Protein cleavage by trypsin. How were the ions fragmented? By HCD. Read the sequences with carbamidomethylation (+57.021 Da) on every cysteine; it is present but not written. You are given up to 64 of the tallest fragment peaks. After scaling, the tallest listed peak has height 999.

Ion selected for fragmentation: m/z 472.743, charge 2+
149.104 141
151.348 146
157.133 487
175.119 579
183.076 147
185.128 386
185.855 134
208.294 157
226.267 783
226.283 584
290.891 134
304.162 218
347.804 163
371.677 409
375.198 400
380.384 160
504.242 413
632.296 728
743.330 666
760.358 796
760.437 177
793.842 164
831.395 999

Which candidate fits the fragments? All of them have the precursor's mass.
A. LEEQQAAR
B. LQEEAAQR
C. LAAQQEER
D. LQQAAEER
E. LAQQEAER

The peptide is LAQQEAER (E). How many b and y ions does each candidate match? 2 for A, 2 for B, 5 for C, 4 for D and 8 for E.

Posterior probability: 99%
Peak labels:
mz,ion
157.133,a2
175.119,y1
185.128,b2
304.162,y2
371.677,y6-H2O^2
375.198,y3
504.242,y4
632.296,y5
743.330,y6-NH3
760.358,y6
831.395,y7